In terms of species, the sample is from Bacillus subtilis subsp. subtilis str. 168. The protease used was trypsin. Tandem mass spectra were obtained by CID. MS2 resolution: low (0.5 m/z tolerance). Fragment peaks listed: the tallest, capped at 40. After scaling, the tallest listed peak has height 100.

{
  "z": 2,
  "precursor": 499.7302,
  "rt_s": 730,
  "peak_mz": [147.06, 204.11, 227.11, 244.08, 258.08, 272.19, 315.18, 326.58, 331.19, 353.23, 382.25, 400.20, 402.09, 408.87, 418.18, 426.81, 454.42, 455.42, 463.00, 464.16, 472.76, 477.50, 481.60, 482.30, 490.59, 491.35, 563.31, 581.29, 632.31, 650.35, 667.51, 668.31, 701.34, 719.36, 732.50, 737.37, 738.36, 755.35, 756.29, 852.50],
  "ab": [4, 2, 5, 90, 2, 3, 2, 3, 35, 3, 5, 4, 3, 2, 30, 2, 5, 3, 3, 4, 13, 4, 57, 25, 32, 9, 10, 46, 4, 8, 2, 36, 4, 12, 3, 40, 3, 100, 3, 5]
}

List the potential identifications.
EHTNVSSPQ
Estimated confidence: confident, 99%

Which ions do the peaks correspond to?
147.06 y1+ | 227.11 y2-NH3+ | 244.08 y2+ | 331.19 y3+ | 400.20 y4-H2O+ | 418.18 y4+ | 464.16 b4-H2O+ | 482.30 b4+ | 490.59 prec-H2O++ | 563.31 b5-H2O+ | 581.29 b5+ | 650.35 b6-H2O+ | 668.31 b6+ | 732.50 y7+ | 737.37 b7-H2O+ | 755.35 b7+ | 756.29 b7+ isotope

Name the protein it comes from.
Small ribosomal subunit protein uS12 (rpsL, P21472), residues 34 to 42.

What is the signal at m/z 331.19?
The signal at m/z 331.19 is annotated y3+: the last 3 residues (SPQ), charge 1+.